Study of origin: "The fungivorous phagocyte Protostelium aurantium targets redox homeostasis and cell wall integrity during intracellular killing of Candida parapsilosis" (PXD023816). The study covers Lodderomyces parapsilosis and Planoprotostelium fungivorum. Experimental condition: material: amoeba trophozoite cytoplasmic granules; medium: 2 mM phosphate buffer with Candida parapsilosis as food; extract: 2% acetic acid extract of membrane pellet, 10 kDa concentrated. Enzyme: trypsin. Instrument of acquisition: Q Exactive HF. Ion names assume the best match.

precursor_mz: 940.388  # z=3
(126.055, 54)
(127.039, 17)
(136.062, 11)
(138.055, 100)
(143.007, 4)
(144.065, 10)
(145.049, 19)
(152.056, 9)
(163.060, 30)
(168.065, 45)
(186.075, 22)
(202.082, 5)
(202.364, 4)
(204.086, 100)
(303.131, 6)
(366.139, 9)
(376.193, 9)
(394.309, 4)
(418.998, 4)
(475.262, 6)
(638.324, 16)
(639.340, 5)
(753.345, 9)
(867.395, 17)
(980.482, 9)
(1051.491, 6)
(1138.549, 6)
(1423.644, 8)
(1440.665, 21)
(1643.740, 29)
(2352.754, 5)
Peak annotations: 138.055 oxonium HexNAc fragment; 144.065 oxonium HexNAc fragment; 168.065 oxonium HexNAc-2H2O; 186.075 oxonium HexNAc-H2O; 202.082 b2; 204.086 oxonium HexNAc; 303.131 b3; 366.139 oxonium HexHexNAc; 376.193 y3; 475.262 y4; 638.324 y5; 753.345 y6; 867.395 y7; 980.482 y8; 1138.549 y10; 1440.665 Y0; 1643.740 Y1
Candidate peptides:
  SN[+1378.4757]TSALNDYVNSR	0.90
Mods: an N-glycan of composition HexNAc2Hex6 on N2
Molecular formula: C110H179N21O64
Matched intensity: 70%
Cleavages seen: 8 of 12
Protein match: Glucose-methanol-choline oxidoreductase N-terminal domain-containing protein (PROFUN_10592, A0A2P6ND13)
Species: Planoprotostelium fungivorum